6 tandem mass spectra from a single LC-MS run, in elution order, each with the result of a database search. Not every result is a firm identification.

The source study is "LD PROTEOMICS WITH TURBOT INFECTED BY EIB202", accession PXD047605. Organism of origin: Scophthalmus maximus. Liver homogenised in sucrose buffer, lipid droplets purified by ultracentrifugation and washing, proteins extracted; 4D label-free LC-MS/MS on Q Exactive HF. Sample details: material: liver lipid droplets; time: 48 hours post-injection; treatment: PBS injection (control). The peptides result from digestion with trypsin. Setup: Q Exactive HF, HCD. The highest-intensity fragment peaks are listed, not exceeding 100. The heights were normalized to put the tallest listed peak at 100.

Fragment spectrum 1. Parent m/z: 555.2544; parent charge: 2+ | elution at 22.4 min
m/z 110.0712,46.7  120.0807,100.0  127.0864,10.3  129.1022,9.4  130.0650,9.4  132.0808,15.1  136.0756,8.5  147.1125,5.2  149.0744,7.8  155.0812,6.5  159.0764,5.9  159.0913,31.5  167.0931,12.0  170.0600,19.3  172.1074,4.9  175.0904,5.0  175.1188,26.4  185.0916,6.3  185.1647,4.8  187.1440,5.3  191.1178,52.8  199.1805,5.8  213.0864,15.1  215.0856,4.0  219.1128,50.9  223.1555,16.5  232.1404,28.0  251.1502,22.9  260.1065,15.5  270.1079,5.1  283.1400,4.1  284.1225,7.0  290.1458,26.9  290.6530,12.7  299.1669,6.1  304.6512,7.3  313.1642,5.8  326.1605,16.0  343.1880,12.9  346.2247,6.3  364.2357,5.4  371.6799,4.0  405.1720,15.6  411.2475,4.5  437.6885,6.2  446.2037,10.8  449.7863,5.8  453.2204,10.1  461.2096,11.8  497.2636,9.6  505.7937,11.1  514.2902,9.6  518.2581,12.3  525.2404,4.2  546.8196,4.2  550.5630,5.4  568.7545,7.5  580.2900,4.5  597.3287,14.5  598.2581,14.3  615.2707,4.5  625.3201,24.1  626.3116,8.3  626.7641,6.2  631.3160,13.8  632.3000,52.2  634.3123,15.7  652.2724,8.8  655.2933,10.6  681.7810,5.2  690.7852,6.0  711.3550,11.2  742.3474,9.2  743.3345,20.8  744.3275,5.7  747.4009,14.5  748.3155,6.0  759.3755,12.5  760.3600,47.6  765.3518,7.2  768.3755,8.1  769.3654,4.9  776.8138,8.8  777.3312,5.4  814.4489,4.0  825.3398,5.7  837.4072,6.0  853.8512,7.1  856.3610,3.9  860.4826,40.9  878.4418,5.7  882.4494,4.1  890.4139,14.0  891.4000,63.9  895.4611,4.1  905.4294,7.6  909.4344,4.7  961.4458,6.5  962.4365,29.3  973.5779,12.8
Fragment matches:
175.1188,y(1)
290.1458,y(2)
405.1720,y(3)
518.2581,y(4)
632.3000,y(5)
760.3600,y(6)
891.4000,y(7)
446.2037,y(7)(2+)
962.4365,y(8)
219.1128,b(2)
615.2707,y(5)-NH3
742.3474,y(6)-H2O
743.3345,y(6)-NH3
371.6799,y(6)-H2O(2+)
437.6885,y(7)-NH3(2+)
191.1178,a(2)
120.0807,immonium F
Peptide matches: {"FAMQNLN[Deamidated]DR": 0.99}

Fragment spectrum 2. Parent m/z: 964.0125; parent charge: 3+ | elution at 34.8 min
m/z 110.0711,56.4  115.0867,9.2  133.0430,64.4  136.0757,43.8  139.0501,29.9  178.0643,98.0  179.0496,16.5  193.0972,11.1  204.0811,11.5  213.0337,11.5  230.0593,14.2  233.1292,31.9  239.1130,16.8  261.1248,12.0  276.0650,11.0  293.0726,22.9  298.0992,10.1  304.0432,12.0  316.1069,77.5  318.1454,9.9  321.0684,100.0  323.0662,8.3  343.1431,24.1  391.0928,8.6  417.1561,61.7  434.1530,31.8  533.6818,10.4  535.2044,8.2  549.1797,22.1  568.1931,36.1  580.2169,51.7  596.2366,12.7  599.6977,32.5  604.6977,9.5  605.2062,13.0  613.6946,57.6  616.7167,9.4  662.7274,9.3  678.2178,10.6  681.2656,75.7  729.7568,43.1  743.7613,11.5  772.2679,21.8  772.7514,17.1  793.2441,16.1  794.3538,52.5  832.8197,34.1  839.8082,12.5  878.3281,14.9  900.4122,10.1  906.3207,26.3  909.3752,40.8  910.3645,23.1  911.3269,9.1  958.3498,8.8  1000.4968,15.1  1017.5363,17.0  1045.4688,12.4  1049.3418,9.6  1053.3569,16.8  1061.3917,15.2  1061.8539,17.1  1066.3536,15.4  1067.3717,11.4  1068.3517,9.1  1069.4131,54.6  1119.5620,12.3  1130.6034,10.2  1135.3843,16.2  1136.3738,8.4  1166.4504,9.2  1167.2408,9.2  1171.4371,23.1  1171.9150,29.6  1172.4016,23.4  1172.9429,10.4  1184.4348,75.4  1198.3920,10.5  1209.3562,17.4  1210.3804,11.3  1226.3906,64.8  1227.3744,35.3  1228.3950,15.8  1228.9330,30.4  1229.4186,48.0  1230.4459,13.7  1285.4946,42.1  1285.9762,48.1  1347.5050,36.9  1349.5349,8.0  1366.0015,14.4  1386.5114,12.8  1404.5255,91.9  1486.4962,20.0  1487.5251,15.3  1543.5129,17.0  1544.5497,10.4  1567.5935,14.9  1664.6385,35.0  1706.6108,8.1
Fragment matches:
179.0496,y(1)
316.1069,y(2)
417.1561,y(3)
580.2169,y(4)
681.2656,y(5)
794.3538,y(6)
909.3752,y(7)
1069.4131,y(8)
535.2044,y(8)(2+)
1184.4348,y(9)
1347.5050,y(10)
1404.5255,y(11)
1567.5935,y(12)
1664.6385,y(13)
832.8197,y(13)(2+)
1061.3917,y(16)(2+)
1171.4371,y(18)(2+)
1228.9330,y(19)(2+)
1285.4946,y(20)(2+)
321.0684,b(2)
434.1530,b(3)
549.1797,b(4)
906.3207,b(7)
1066.3536,b(8)
533.6818,b(8)(2+)
1226.3906,b(9)
613.6946,b(9)(2+)
1486.4962,b(11)
743.7613,b(11)(2+)
1543.5129,b(12)
772.2679,b(12)(2+)
1706.6108,b(13)
911.3269,b(14)(2+)
298.0992,y(2)-H2O
1386.5114,y(11)-H2O
604.6977,b(9)-H2O(2+)
133.0430,a(1)
293.0726,a(2)
878.3281,a(7)
1198.3920,a(9)
958.3498,precursor-NH3(3+)
233.1292,internal PY-CO
239.1130,internal TH
261.1248,internal PY
276.0650,internal DC[Carbamidomethyl]
318.1454,internal PYG
391.0928,internal DC[Carbamidomethyl]D
596.2366,internal PYGYD
110.0711,immonium H
136.0757,immonium Y
Peptide matches: {"C[Carbamidomethyl]C[Carbamidomethyl]LDGYHC[Carbamidomethyl]C[Carbamidomethyl]PYGYDC[Carbamidomethyl]DLTYTHC[Carbamidomethyl]": 0.99}

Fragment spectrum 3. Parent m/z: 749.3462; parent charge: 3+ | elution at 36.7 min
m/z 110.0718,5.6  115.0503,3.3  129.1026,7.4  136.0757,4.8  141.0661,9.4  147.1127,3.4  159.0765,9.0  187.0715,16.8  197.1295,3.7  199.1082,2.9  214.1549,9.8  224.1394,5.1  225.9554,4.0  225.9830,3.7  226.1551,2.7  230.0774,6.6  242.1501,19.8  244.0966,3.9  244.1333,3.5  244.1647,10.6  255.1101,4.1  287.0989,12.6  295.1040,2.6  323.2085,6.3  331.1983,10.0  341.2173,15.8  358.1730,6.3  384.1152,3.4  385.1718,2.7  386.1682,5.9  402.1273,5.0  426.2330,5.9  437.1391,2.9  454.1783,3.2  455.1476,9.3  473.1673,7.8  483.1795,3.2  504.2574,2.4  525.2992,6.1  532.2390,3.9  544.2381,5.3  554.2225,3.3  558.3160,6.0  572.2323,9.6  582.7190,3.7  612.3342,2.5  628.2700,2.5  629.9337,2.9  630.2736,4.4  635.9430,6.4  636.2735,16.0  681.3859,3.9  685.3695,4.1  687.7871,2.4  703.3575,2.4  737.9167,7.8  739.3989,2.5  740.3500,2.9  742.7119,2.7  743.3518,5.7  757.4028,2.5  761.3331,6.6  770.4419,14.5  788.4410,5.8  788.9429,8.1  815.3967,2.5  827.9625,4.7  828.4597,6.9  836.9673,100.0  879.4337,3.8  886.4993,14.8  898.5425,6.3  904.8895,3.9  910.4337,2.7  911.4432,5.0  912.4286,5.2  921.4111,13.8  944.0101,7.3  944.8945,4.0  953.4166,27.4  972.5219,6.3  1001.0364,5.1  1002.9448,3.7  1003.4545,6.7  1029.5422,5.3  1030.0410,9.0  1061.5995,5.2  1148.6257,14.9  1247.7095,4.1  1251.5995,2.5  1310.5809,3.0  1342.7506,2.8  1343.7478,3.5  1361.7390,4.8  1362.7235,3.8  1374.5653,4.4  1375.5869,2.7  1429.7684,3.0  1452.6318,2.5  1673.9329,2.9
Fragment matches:
147.1127,y(1)
454.1783,y(3)
582.7190,y(9)(2+)
1374.5653,y(11)
687.7871,y(11)(2+)
761.3331,y(12)(2+)
904.8895,y(15)(2+)
953.4166,y(16)(2+)
635.9430,y(16)(3+)
1002.9448,y(17)(2+)
242.1501,b(2)
341.2173,b(3)
129.1026,y(1)-H2O
1310.5809,y(11)-CH4SO
921.4111,y(16)-CH4SO(2+)
944.8945,y(16)-NH3(2+)
224.1394,b(2)-H2O
323.2085,b(3)-H2O
214.1549,a(2)
743.3518,precursor-H2O(3+)
110.0718,immonium H
1003.4545,y(17)(2+) 13C
Peptide matches: {"QLVPGTEFPLHQENSN[Deamidated]M[Oxidation]C[Carbamidomethyl]K": 0.45, "QLVPGTEFPLHQEN[Deamidated]SNM[Oxidation]C[Carbamidomethyl]K": 0.40, "QLVPGTEFPLHQ[Deamidated]ENSNM[Oxidation]C[Carbamidomethyl]K": 0.05}

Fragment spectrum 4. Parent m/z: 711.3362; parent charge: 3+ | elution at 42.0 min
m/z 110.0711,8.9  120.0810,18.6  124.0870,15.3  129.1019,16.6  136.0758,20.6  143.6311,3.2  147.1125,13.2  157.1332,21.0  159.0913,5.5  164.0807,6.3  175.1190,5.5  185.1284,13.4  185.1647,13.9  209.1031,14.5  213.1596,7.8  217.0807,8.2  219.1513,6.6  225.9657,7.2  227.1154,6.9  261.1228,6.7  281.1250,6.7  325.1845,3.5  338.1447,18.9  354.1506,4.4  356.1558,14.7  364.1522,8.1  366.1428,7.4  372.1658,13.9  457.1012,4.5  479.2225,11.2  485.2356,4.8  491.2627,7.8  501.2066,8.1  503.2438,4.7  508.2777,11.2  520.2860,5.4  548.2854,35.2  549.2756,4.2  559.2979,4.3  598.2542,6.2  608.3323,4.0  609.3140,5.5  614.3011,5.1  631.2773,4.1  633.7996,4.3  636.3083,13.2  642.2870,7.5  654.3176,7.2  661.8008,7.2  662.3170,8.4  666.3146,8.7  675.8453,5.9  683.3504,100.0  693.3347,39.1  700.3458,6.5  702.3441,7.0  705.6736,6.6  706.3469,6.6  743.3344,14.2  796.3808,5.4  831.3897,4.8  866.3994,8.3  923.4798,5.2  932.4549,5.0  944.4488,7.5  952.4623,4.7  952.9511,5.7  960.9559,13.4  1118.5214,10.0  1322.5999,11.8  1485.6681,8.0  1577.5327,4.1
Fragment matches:
147.1125,y(1)
508.2777,y(4)
702.3441,y(5)
831.3897,y(6)
932.4549,y(7)
1118.5214,y(9)
1322.5999,y(11)
661.8008,y(11)(2+)
1485.6681,y(12)
743.3344,y(12)(2+)
866.3994,y(14)(2+)
185.1284,b(2)
129.1019,y(1)-H2O
157.1332,a(2)
705.6736,precursor-NH3(3+)
364.1522,internal SEF
110.0711,immonium H
120.0810,immonium F
136.0758,immonium Y
Peptide matches: {"LASEFVYGFGETEH[Carbamidomethyl]PTYK": 0.70}

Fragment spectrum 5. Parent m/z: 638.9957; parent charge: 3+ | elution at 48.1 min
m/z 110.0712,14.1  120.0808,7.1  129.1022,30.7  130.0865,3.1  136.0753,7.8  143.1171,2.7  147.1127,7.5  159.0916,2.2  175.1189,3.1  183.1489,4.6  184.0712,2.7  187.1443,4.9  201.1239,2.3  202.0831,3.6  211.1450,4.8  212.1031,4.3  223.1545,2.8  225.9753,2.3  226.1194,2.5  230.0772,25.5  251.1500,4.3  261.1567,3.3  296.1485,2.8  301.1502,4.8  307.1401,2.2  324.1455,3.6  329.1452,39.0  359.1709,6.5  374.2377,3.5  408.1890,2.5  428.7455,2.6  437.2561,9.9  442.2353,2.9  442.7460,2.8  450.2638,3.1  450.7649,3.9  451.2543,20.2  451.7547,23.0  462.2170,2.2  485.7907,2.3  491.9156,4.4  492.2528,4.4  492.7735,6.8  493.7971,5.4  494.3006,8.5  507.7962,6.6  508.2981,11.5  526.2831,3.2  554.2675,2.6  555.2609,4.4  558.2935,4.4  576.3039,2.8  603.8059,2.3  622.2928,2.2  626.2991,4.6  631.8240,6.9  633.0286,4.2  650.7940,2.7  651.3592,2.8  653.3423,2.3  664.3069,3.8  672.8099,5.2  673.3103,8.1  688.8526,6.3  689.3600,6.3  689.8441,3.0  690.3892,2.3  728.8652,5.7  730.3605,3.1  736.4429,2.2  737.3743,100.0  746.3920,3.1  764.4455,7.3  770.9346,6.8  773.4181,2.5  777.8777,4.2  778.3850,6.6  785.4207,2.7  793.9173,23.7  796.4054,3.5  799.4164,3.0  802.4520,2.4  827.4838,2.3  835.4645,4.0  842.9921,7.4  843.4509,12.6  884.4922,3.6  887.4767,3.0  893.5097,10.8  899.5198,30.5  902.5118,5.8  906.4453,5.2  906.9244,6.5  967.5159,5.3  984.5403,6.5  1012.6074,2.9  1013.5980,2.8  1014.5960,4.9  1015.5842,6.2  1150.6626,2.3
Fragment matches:
175.1189,y(1)
887.4767,y(7)
984.5403,y(8)
492.7735,y(8)(2+)
558.2935,y(9)(2+)
631.8240,y(10)(2+)
688.8526,y(11)(2+)
737.3743,y(12)(2+)
793.9173,y(13)(2+)
843.4509,y(14)(2+)
230.0772,b(2)
329.1452,b(3)
442.2353,b(4)
799.4164,y(6)-NH3
967.5159,y(8)-NH3
728.8652,y(12)-NH3(2+)
202.0831,a(2)
301.1502,a(3)
359.1709,internal PNF
120.0808,immonium F
136.0753,immonium Y
689.3600,y(11)(2+) 13C
Peptide matches: {"NDVLPNFMPAPQYRPR": 0.99}

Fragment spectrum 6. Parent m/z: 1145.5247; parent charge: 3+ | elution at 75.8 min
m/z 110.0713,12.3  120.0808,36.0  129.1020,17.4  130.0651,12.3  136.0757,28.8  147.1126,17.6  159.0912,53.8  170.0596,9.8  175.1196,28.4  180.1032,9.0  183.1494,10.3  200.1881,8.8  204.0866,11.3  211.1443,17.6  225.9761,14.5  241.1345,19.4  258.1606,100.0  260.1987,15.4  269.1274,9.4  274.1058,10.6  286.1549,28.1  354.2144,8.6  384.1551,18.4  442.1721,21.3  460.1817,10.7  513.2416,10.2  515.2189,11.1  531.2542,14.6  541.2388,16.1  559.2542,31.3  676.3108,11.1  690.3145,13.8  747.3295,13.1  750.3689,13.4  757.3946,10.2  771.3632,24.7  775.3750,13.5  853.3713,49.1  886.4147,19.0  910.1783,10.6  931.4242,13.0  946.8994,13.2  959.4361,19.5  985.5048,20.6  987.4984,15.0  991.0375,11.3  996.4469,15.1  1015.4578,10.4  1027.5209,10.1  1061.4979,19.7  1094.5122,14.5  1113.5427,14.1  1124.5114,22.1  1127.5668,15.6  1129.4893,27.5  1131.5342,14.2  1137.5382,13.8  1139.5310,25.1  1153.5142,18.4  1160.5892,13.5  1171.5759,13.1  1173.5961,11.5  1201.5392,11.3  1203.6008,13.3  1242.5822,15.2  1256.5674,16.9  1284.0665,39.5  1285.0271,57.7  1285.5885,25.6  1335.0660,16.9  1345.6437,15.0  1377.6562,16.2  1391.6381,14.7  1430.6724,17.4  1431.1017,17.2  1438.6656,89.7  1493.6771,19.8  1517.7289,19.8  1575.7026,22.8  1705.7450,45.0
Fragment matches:
147.1126,y(1)
260.1987,y(2)
771.3632,y(6)
1129.4893,y(9)
1242.5822,y(10)
690.3145,y(11)(2+)
1493.6771,y(12)
747.3295,y(12)(2+)
1705.7450,y(14)
853.3713,y(14)(2+)
1153.5142,y(19)(2+)
1284.0665,y(22)(2+)
1438.6656,y(25)(2+)
1517.7289,y(27)(2+)
286.1549,b(2)
559.2542,b(5)
129.1020,y(1)-H2O
541.2388,b(5)-H2O
258.1606,a(2)
1139.5310,precursor-H2O(3+)
183.1494,internal PL-CO
211.1443,internal PL
274.1058,internal DGT
110.0713,immonium H
120.0808,immonium F
136.0757,immonium Y
159.0912,immonium W
Peptide matches: {"WVDGTPLVGGFWEVGEPN[Deamidated]NHINEDC[Carbamidomethyl]GYMIK": 0.70, "WVDGTPLVGGFWEVGEPNN[Deamidated]HINEDC[Carbamidomethyl]GYMIK": 0.15}